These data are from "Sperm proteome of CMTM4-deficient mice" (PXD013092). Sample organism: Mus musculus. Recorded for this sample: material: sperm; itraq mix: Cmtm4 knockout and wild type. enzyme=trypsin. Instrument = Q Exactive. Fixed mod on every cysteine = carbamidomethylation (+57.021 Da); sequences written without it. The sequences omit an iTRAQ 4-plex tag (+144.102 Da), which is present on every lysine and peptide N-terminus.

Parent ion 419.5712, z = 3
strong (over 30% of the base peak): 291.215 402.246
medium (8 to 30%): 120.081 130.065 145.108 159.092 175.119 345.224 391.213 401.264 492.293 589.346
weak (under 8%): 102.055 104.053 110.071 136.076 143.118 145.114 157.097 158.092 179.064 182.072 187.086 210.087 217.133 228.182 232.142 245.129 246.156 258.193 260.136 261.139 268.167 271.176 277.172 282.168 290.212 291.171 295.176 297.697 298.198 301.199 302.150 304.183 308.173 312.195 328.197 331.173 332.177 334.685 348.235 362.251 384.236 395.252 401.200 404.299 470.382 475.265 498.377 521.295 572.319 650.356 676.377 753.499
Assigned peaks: 110.071 -> imm. H; 120.081 -> imm. F; 145.108 -> cleaved tag; 158.092 -> y1-NH3+; 159.092 -> imm. W; 175.119 -> y1+; 271.176 -> y2-NH3+; 282.168 -> b1+; 291.171 -> b3++; 295.176 -> y5++; 302.150 -> int(PFG); 328.197 -> y3-NH3+; 334.685 -> b4++; 345.224 -> y3+; 395.252 -> b2+; 475.265 -> y4-NH3+; 492.293 -> y4+; 572.319 -> y5-NH3+; 589.346 -> y5+; 650.356 -> b4-H2O+; 676.377 -> y6+
Proposed sequence: HLWSPFGLR - 99%
Modified residues: only the fixed ones | Formula: C58[13C]3H89N16[15N]O12 | Calculated monoisotopic mass: 1255.6948 Da | Error: -2.4 ppm | Share of listed intensity explained: 33% | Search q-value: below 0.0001 | Neutral mass: 1255.692 Da | Order not fixed by the main ion series: G7-L8